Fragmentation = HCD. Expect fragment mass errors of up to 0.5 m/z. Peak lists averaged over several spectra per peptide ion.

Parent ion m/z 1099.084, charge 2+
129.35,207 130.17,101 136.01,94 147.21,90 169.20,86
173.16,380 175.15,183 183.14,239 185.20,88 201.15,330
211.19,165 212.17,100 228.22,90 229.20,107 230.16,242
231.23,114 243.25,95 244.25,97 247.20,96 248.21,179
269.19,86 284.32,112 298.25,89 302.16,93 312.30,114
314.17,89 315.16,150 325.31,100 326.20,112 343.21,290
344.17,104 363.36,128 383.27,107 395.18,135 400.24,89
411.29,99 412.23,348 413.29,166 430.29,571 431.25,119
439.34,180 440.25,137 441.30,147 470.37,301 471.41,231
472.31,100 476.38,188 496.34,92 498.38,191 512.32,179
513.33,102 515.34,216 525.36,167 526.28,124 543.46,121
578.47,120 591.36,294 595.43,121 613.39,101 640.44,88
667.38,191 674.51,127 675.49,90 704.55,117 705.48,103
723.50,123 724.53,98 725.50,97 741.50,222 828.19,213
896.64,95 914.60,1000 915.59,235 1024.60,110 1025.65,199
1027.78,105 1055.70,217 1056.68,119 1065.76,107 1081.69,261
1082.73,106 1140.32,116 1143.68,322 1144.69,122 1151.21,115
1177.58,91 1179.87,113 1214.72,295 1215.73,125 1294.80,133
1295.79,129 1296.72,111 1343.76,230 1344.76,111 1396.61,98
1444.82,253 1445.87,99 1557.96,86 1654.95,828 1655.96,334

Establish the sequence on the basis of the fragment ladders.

From precursor m/z 1099.084 and charge 2+, the neutral mass comes to 2196.153 Da.

We read the y series from the C-terminus, starting from water plus a proton (19.018):
y1 147.21: +128.19 = K/Q
y2 248.21: +101.00 = T
y3 363.36: +115.15 = D
y4 476.38: +113.02 = L/I
y5 591.36: +114.98 = D
y6 704.55: +113.19 = L/I
y8 914.60: +210.05 = tentatively L/I + P, order unknown
y10 1143.68: +229.08 = tentatively D + N, or K/Q + T, order unknown
y11 1214.72: +71.04 = A
y12 1343.76: +129.04 = E
y13 1444.82: +101.06 = T
y14 1557.96: +113.14 = L/I
y15 1654.95: +96.99 = P
End of the y ladder to MH+: 542.21 = a gap (residues unknown)

The b series is read from the N-terminus and starts from a proton (1.007):
b2 201.15: +200.14 = tentatively A + E, or C + P, or L/I + S, or T + V, order unknown
b3 315.16: +114.01 = N
b4 430.29: +115.13 = D
b5 543.46: +113.17 = L/I
b6 640.44: +96.98 = P

Combined: [gap 200.14]NDLPLTEA[gap 229.08][gap 210.05]LDLDT(K/Q). These steps give only the mass of each gap. Any L could be I.

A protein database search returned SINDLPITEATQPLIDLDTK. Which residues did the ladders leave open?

The gap of 200.14 is SI, calculated 200.116.
The gap of 229.08 is TQ, calculated 229.106.
The gap of 210.05 is PL, calculated 210.137.
Calculated mass 2196.153 Da; observed 2196.153 Da.

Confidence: confident, 99%
Fragment annotation: y1 at 147.21; y2 at 248.21; y3 at 363.36; y4 at 476.38; y5 at 591.36; y6 at 704.55; y8 at 914.60; y10 at 1143.68; y11 at 1214.72; y12 at 1343.76; y13 at 1444.82; y14 at 1557.96; y15 at 1654.95; y15^2 at 828.19; y19^2 at 1055.70; b2 at 201.15; b3 at 315.16; b4 at 430.29; b5 at 543.46; b6 at 640.44; y2-H2O at 230.16; y9-H2O at 1024.60; y9-NH3 at 1025.65; b2-H2O at 183.14; b3-NH3 at 298.25; b4-H2O at 412.23; b5-H2O at 525.36; a2 at 173.16; a5 at 515.34; b4+i at 431.25; y8+i at 915.59; y10+i at 1144.69; y11+i at 1215.73; y12+i at 1344.76; y13+i at 1445.87; y15+i at 1655.96